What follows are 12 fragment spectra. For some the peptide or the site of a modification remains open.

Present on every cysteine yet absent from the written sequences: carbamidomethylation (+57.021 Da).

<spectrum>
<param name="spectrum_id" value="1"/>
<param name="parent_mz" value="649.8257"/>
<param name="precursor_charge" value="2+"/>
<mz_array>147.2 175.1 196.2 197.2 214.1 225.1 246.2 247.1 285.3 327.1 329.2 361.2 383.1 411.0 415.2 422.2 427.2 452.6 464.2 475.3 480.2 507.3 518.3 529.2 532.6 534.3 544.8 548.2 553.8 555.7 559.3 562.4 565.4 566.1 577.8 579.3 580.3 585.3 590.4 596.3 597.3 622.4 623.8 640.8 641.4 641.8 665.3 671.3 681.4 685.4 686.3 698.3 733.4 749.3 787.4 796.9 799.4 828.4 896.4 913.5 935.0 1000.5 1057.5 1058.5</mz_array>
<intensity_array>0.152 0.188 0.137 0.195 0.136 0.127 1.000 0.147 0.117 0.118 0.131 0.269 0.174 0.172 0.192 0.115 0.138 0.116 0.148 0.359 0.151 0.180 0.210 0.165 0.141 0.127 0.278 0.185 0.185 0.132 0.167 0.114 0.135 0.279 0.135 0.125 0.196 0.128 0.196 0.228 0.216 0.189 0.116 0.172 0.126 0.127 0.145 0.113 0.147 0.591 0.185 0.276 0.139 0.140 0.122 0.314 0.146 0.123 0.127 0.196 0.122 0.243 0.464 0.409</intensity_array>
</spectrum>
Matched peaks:
y1 +R: 175.1
y2 +A: 246.2
y3 +N[Deamidated]: 361.2
y4 +N: 475.3
y6 +PL: 685.4
y7 +N: 799.4
y8 +N: 913.5
y9 +S: 1000.5
y10 +G: 1057.5
y8-NH3: 896.4
b2-NH3: 225.1
b6-H2O: 596.3
parent-H2O++: 640.8
y6 isotope: 686.3
Leading candidate: QLGSNNPLNN[Deamidated]AR
Probability: 0.95

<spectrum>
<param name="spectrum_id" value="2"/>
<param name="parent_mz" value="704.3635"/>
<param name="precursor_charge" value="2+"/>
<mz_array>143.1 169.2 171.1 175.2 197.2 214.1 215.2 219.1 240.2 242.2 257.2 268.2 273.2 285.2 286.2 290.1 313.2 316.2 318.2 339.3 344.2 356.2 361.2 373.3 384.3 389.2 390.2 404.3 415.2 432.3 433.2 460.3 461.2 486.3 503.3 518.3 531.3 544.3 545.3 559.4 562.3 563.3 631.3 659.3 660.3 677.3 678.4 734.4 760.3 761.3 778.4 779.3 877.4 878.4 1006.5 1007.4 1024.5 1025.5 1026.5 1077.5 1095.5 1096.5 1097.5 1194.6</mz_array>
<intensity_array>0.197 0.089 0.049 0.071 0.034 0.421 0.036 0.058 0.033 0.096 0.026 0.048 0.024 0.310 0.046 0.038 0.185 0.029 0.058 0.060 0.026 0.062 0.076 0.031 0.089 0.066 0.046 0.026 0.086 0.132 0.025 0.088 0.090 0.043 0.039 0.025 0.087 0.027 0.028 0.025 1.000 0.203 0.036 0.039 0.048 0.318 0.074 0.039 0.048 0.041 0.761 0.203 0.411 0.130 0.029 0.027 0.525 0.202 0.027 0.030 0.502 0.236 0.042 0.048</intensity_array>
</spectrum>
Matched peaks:
y1 +R: 175.2
y3 +SQ: 390.2
y4 +A: 461.2
y5 +T: 562.3
y6 +N[Deamidated]: 677.3
y7 +T: 778.4
y8 +V: 877.4
y9 +F: 1024.5
y10 +A: 1095.5
y11 +V: 1194.6
b2 +AA: 143.1
b3 +A: 214.1
b4 +V: 313.2
b5 +A: 384.3
b6 +F: 531.3
y3-NH3: 373.3
y5-H2O: 544.3
y5-NH3: 545.3
y6-H2O: 659.3
y6-NH3: 660.3
y7-H2O: 760.3
y9-H2O: 1006.5
y10-H2O: 1077.5
a5: 356.2
a6: 503.3
y2-H2O or a4: 285.2
y5 isotope: 563.3
y6 isotope: 678.4
y7 isotope: 779.3
y8 isotope: 878.4
y9 isotope: 1025.5
y10 isotope: 1096.5
Leading candidate: AAAVAFVTN[Deamidated]TASQR
Probability: 0.99

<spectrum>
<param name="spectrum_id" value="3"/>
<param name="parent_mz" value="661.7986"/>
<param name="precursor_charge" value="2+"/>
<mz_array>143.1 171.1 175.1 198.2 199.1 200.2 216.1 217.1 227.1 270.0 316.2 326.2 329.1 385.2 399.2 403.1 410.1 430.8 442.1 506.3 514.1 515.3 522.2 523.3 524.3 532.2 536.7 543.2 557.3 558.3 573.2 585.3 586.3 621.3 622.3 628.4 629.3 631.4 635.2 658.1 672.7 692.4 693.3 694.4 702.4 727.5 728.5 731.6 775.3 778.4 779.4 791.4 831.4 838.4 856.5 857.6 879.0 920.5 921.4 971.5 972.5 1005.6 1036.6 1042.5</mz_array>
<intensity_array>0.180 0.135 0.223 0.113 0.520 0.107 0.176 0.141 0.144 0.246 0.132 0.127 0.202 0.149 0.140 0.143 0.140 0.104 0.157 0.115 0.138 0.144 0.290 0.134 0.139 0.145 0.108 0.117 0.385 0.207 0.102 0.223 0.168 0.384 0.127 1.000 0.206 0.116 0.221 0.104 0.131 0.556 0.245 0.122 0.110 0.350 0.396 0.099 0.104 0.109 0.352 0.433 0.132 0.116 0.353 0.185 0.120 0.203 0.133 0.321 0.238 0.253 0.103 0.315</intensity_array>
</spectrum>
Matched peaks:
y1 +R: 175.1
y4 +EAM[Oxidation]: 522.2
y5 +V: 621.3
y6 +A: 692.4
y7 +V: 791.4
y8 +E: 920.5
b2 +N[Deamidated]T: 217.1
b4 +AD: 403.1
b5 +E: 532.2
b6 +V: 631.4
b7 +A: 702.4
b2-H2O: 199.1
b3-H2O: 270.0
b4-H2O: 385.2
b5-H2O: 514.1
y4 isotope: 523.3
y5 isotope: 622.3
y6 isotope: 693.3
y8 isotope: 921.4
Leading candidate: N[Deamidated]TADEVAVEAM[Oxidation]R
Probability: 0.95

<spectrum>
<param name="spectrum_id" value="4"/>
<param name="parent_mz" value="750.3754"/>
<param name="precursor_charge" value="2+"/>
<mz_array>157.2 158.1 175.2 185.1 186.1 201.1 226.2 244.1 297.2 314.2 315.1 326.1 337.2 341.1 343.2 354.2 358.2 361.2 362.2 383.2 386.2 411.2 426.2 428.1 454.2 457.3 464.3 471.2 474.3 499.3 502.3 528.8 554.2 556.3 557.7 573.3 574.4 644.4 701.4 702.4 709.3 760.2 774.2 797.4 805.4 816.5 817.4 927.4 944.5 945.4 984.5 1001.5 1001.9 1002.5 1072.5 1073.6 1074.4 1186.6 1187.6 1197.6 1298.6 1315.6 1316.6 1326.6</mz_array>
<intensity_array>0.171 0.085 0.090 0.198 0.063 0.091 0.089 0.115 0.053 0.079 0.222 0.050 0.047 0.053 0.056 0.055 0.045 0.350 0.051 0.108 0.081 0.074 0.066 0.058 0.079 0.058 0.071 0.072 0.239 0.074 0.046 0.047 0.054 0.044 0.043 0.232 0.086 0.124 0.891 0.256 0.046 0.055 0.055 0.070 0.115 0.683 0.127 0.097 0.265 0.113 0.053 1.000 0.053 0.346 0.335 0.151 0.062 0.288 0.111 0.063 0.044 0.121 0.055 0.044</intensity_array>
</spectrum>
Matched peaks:
y1 +R: 175.2
y3 +GE: 361.2
y4 +I: 474.3
y5 +V: 573.3
y6 +A: 644.4
y7 +G: 701.4
y8 +N[Deamidated]: 816.5
y9 +Q: 944.5
y10 +G: 1001.5
y11 +A: 1072.5
y12 +N: 1186.6
y13 +E: 1315.6
b2 +IA: 185.1
b3 +E: 314.2
b4 +N: 428.1
b5 +A: 499.3
b10: 927.4
y3-H2O: 343.2
y4-NH3: 457.3
y10-NH3: 984.5
y13-NH3: 1298.6
b3-NH3: 297.2
b4-NH3: 411.2
a5: 471.2
a2 or y1-H2O: 157.2
y3 isotope: 362.2
y5 isotope: 574.4
y7 isotope: 702.4
y8 isotope: 817.4
y9 isotope: 945.4
y11 isotope: 1073.6
y12 isotope: 1187.6
y13 isotope: 1316.6
Leading candidate: IAENAGQN[Deamidated]GAVIGER
Probability: 0.98

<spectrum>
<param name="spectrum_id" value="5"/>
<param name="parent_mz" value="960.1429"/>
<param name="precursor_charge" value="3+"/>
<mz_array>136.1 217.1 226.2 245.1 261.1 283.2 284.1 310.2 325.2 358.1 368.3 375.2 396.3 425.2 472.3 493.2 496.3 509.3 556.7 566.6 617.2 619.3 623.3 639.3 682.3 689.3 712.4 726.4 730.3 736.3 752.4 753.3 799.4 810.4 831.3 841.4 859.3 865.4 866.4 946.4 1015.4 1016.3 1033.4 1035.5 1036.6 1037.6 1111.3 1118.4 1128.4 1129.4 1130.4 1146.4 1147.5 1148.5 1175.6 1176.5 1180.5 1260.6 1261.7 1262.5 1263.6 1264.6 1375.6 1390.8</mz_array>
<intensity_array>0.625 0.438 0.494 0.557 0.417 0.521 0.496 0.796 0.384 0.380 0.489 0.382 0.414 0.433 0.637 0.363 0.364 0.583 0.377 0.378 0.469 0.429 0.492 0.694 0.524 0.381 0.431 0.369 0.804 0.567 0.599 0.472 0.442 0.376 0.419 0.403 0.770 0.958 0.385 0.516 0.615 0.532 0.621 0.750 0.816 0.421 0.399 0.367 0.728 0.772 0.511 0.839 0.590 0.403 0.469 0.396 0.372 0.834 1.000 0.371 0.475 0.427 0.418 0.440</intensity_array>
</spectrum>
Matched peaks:
y2 +YK: 310.2
y3 +D: 425.2
y5 +VD: 639.3
y6 +I: 752.4
y7 +I: 865.4
y9 +GI: 1035.5
y11 +PQ: 1260.6
b5: 617.2
b6 +L: 730.3
b7 +E: 859.3
b8 +S: 946.4
b9 +S: 1033.4
b10 +L: 1146.4
b9-H2O: 1015.4
b10-H2O: 1128.4
imm Y: 136.1
b10 isotope: 1147.5
Leading candidate: GCFHDLESSLPFLNPQGIIIVDDYK via the M+1 peak
Probability: 0.99

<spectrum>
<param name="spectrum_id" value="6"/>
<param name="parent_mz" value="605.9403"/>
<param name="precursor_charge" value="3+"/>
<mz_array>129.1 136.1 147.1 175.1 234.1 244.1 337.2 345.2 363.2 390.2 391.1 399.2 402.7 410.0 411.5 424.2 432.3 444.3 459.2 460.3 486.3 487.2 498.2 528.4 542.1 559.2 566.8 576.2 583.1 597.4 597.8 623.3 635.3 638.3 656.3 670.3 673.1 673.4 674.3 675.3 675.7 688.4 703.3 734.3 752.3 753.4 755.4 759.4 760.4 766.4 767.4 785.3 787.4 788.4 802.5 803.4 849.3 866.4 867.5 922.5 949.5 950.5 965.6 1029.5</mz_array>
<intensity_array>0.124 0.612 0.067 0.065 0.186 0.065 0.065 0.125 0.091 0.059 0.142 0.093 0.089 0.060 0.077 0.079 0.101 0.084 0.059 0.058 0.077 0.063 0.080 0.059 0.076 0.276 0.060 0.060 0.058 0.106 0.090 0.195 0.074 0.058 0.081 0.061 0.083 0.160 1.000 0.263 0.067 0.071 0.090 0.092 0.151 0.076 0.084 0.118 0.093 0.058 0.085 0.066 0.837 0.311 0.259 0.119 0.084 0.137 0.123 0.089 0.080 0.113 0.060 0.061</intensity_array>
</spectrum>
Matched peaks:
y1 +K: 147.1
y2 +S: 234.1
y3 +E: 363.2
y5 +M[Oxidation]I: 623.3
y6 +E: 752.3
y7 +N: 866.4
y8 +Y: 1029.5
b4: 444.3
b5 +N[Deamidated]: 559.2
b6 +D: 674.3
b7 +L: 787.4
b8 +Y: 950.5
b10++ +NE: 597.4
y1-H2O: 129.1
y3-H2O: 345.2
y4-NH3: 459.2
y6-H2O: 734.3
b6-H2O: 656.3
imm Y: 136.1
b6 isotope: 675.3
y6 isotope: 753.4
b7 isotope: 788.4
Leading candidate: TREGN[Deamidated]DLYNEM[Oxidation]IESK
Probability: 0.90

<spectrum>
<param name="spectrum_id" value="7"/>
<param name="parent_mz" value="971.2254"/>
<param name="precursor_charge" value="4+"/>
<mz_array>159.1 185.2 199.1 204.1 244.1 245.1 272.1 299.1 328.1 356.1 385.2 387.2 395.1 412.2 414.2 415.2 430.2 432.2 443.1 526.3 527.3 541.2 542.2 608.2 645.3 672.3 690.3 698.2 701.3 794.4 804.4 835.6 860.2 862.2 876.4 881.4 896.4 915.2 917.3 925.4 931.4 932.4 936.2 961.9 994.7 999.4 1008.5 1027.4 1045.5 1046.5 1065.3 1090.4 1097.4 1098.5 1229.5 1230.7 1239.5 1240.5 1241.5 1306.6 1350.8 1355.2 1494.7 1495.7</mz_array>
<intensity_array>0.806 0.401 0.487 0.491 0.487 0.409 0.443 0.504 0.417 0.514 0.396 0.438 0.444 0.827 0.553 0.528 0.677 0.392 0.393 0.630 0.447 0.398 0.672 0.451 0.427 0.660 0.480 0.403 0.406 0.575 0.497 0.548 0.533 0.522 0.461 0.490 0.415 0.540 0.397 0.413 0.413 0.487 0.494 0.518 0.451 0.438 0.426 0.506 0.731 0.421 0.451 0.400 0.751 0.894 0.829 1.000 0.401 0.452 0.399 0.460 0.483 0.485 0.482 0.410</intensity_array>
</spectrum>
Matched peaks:
y2 +GK: 204.1
y4 +EV: 432.2
y7 +KQF: 835.6
y12: 1350.8
y14 +SG: 1494.7
y18++: 961.9
y24++: 1306.6
y25++ +P: 1355.2
y29+++: 1065.3
b2 +WG: 244.1
b8: 932.4
b9 +L: 1045.5
y22+++ or y15++: 804.4
imm W: 159.1
b9 isotope: 1046.5
y14 isotope: 1495.7
Leading candidate: WGESVEEDLKPNSLLFNAEDISGGIETDKQFEVGK via the M+1 peak
Probability: 0.85

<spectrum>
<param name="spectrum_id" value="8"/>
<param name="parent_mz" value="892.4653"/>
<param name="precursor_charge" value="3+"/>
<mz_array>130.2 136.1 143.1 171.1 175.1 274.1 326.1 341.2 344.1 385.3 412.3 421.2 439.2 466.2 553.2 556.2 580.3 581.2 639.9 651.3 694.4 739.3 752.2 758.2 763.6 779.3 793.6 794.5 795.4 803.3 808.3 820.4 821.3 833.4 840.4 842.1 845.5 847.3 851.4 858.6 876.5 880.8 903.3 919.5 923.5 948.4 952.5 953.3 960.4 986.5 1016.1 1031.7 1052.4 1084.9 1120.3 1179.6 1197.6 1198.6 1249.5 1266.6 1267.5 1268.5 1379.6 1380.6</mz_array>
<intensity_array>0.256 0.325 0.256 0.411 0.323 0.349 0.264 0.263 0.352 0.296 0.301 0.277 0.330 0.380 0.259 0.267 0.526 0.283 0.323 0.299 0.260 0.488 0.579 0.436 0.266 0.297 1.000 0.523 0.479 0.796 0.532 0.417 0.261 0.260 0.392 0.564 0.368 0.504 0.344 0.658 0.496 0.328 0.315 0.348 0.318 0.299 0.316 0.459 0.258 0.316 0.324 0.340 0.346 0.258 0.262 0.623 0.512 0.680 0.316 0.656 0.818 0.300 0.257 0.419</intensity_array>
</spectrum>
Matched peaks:
y4: 466.2
y5 +N: 580.3
y7 +TI: 794.5
y8 +E: 923.5
y11 +N[Deamidated]DL: 1266.6
y12 +L: 1379.6
b2 +AV: 171.1
b8: 851.4
b9 +T: 952.5
b12 +STG: 1197.6
b16++: 820.4
y1-NH3: 130.2
b8-H2O: 833.4
a2: 143.1
a7: 694.4
imm Y: 136.1
Leading candidate: AVILTHSETSTGVLN[Deamidated]DLETINGYVK
Probability: 0.45
Alternatives: AVILTHSETSTGVLNDLETIN[Deamidated]GYVK [0.45]

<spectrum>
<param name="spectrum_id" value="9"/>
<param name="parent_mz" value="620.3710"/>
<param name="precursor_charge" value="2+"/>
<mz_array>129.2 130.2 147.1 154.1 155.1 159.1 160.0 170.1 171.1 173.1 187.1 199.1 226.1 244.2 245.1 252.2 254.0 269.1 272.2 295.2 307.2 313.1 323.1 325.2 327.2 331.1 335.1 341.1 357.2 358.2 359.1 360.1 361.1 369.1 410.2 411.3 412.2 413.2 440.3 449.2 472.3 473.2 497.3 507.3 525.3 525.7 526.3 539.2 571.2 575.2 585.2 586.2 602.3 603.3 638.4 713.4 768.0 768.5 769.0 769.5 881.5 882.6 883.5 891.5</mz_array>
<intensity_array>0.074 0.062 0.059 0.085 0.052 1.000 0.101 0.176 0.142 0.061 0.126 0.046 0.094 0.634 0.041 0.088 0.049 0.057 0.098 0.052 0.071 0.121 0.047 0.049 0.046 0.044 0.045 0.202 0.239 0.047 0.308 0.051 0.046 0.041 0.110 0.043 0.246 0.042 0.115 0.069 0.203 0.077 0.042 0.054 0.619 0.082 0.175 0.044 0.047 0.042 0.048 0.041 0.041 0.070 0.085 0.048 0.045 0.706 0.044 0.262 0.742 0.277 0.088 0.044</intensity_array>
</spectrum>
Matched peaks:
y1 +K: 147.1
y2 +P: 244.2
y2-H2O: 226.1
y3-NH3: 341.1
a2: 199.1
Leading candidate: LLEGIKN[Deamidated]INPK
Probability: 0.40
Alternatives: LLEGIKNIN[Deamidated]PK [0.10]; LLEGIKNINPK via the M+1 peak [0.05]

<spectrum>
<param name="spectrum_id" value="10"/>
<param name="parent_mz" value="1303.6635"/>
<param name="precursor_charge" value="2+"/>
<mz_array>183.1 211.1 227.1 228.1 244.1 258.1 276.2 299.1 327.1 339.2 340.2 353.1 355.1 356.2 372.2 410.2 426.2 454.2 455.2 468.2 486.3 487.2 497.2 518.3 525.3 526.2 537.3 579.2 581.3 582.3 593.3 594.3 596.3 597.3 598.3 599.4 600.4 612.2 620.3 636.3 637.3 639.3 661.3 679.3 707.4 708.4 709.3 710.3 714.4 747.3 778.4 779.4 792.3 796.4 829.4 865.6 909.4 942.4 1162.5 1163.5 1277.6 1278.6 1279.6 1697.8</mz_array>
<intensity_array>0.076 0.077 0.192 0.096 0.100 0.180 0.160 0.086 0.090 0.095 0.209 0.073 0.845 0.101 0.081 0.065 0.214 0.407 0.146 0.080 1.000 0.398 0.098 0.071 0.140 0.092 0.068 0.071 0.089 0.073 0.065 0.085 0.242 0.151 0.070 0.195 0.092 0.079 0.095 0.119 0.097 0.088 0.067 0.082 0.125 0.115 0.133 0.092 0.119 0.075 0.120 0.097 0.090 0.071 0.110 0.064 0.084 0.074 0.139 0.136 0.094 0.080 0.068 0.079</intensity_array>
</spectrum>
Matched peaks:
y2 +EK: 276.2
y4 +PL: 486.3
y5 +I: 599.4
y6 +D: 714.4
y7 +D: 829.4
y8 +L: 942.4
y10 +GY: 1162.5
y11 +N[Deamidated]: 1277.6
y15: 1697.8
b8: 796.4
b9 +I: 909.4
y2-H2O: 258.1
y3-NH3: 372.2
y4-H2O: 468.2
y5-H2O: 581.3
b2-H2O: 183.1
b4-NH3: 410.2
b5-H2O: 537.3
b6-H2O: 636.3
b7-H2O: 707.4
b8-H2O: 778.4
y4 isotope: 487.2
y5 isotope: 600.4
y11 isotope: 1278.6
Leading candidate: SLPEQVAAIYSGIN[Deamidated]GYLDDIPLEK
Probability: 0.85

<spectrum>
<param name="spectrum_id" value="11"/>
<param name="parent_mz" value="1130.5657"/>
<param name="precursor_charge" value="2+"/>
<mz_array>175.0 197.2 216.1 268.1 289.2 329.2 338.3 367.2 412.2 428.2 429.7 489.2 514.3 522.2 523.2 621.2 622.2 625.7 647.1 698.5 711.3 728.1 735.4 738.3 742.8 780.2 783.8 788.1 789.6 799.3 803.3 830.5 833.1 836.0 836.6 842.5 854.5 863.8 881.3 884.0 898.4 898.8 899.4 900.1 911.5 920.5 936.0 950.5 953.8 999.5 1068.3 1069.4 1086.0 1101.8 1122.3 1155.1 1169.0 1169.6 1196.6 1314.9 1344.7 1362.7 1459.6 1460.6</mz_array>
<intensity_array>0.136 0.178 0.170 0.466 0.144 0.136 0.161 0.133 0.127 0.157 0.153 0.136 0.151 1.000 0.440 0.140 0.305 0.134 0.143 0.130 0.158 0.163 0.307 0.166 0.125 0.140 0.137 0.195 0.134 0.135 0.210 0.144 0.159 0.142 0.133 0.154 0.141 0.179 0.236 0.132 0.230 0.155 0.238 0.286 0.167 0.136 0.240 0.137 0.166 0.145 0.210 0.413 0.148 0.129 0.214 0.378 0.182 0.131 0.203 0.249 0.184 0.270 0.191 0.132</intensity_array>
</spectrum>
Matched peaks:
y1 +R: 175.0
y2 +Y: 338.3
y4 +PS: 522.2
y5 +V: 621.2
y6 +N: 735.4
y7 +Y: 898.4
y10 +QGL: 1196.6
b13: 1362.7
b3-H2O: 268.1
b9-H2O: 899.4
b13-H2O: 1344.7
y4 isotope: 523.2
Leading candidate: ITAINTSTDFQGLYNVPSYR
Probability: 0.90

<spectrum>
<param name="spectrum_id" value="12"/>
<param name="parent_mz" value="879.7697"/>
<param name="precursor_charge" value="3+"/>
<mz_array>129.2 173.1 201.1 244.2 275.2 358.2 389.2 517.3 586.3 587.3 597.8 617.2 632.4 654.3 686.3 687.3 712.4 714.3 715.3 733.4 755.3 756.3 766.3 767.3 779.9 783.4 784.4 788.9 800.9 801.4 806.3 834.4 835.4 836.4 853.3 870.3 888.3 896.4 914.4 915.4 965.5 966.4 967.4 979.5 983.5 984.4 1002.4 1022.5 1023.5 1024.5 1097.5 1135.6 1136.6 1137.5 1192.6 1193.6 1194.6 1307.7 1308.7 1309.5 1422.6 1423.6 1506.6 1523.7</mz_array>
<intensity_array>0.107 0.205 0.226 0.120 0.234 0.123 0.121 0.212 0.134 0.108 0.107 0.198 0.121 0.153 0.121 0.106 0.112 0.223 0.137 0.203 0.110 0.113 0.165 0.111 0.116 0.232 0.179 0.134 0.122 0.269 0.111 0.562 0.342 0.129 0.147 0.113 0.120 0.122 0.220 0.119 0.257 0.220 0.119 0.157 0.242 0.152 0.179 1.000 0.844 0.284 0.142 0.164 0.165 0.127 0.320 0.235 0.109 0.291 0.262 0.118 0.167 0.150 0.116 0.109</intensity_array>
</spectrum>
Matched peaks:
y2 +KK: 275.2
y4 +EI: 517.3
y5 +D: 632.4
y6 +T: 733.4
y7 +T: 834.4
y8 +M: 965.5
y9 +G: 1022.5
y10 +I: 1135.6
y11 +G: 1192.6
y12 +N[Deamidated]: 1307.7
y12++: 654.3
y13 +D: 1422.6
y14 +T: 1523.7
b5: 586.3
b6 +Q: 714.3
b7 +S: 801.4
b8 +I: 914.4
y14-NH3: 1506.6
b7-H2O: 783.4
b8-H2O: 896.4
b9-H2O: 983.5
b10-NH3: 1097.5
a2: 201.1
a6: 686.3
y7 isotope: 835.4
b8 isotope: 915.4
y11 isotope: 1193.6
y12 isotope: 1308.7
y13 isotope: 1423.6
Leading candidate: IDKDNQSISITDN[Deamidated]GIGMTTDEIKK
Probability: 0.80

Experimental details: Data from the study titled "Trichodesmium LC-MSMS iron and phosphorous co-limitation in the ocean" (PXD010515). The sample derives from Trichodesmium erythraeum IMS101. Conditions of this sample: strain: IMS101. The protease used was trypsin. Mass spectrometer: Orbitrap Fusion. Fragment m/z values are accurate only to about 0.5.